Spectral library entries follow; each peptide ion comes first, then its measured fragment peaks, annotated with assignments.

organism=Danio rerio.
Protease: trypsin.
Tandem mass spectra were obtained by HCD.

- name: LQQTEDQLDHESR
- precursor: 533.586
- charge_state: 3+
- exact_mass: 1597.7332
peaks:
1) 159.077 [13]
2) 159.113 [53]
3) 169.098 [31]
4) 175.119 [22] y1
5) 185.092 [20]
6) 187.108 [35]
7) 203.103 [17] internal-TE-28
8) 208.097 [19]
9) 212.104 [20] internal-QT-18
10) 213.087 [12] internal-TE-18
11) 225.124 [32] b2-17
12) 227.228 [9]
13) 230.114 [21] internal-QT
14) 231.098 [14] internal-TE
15) 234.145 [24]
16) 240.099 [19]
17) 240.135 [32]
18) 242.150 [58] b2
19) 244.093 [12] internal-DQ
20) 258.146 [9]
21) 262.152 [59] y2
22) 264.631 [18] y4^2
23) 278.063 [10]
24) 314.135 [9]
25) 322.143 [9] y5^2
26) 341.146 [14]
27) 346.125 [9] internal-TED
28) 391.194 [32] y3
29) 433.710 [14] y7-18^2
30) 434.203 [39] y7-17^2
31) 442.231 [10]
32) 442.715 [15] y7^2
33) 456.173 [15]
34) 460.241 [100]
35) 474.184 [9] internal-QTED
36) 484.212 [15]
37) 489.888 [30]
38) 500.229 [31] y8^2
39) 528.253 [96] y4
40) 555.745 [21] y9-18^2
41) 564.750 [23] y9^2
42) 571.273 [12]
43) 584.230 [10]
44) 585.216 [9]
45) 615.274 [44] y10^2
46) 643.281 [78] y5
47) 661.294 [13]
48) 661.788 [25]
49) 670.299 [43] y11-18^2
50) 670.793 [70] y11-17^2
51) 725.815 [9]
52) 726.313 [10]
53) 734.329 [11] y12-18^2
54) 734.822 [23] y12-17^2
55) 737.298 [41]
56) 756.365 [54] y6
57) 808.334 [49]
58) 867.401 [16] y7-17
59) 879.371 [61]
60) 884.424 [38] y7
61) 966.402 [61]
62) 999.450 [46] y8
63) 1128.495 [30] y9
64) 1229.539 [16] y10
Confidence in the match: almost certain, 99%

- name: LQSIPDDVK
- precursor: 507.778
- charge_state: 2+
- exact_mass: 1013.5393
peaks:
1) 110.072 [15]
2) 113.071 [3]
3) 120.081 [3]
4) 129.103 [10] y1-18
5) 130.086 [7] y1-17
6) 131.118 [42]
7) 136.076 [6]
8) 141.066 [6]
9) 147.113 [15] y1
10) 158.093 [15]
11) 169.061 [2]
12) 173.129 [3] internal-SI-28
13) 175.120 [7]
14) 186.088 [9]
15) 197.129 [2]
16) 198.088 [4] internal-QS-18
17) 201.124 [2] internal-SI
18) 208.098 [9]
19) 213.088 [5] internal-PD
20) 214.156 [4] a2
21) 216.098 [2] internal-QS
22) 225.124 [18] b2-17
23) 227.213 [4]
24) 227.228 [10]
25) 228.172 [2] y2-18
26) 240.099 [2]
27) 242.150 [26] b2
28) 246.182 [26] y2
29) 256.129 [3]
30) 257.125 [3]
31) 287.148 [4] y5^2
32) 294.145 [3]
33) 311.172 [16] b3-18
34) 319.112 [2]
35) 328.115 [35] internal-PDD
36) 328.138 [3]
37) 329.183 [11] b3
38) 343.197 [2] y3-18
39) 361.209 [9] y3
40) 379.210 [2]
41) 399.188 [13]
42) 424.255 [2] b4-18
43) 427.183 [20] internal-PDDV
44) 442.231 [9] y8-18^2
45) 445.194 [2]
46) 476.237 [3] y4
47) 480.258 [13]
48) 555.281 [5] y5-18
49) 573.289 [100] y5
50) 576.828 [2]
51) 595.287 [8]
52) 599.306 [2]
53) 609.289 [2]
54) 638.281 [3]
55) 686.372 [8] y6
56) 693.394 [2]
57) 712.331 [2]
58) 758.349 [15]
59) 773.405 [45] y7
60) 829.386 [17]
61) 866.429 [3]
62) 883.456 [2] y8-18
63) 884.441 [13] y8-17
64) 910.411 [4]
Confidence in the match: almost certain, 99%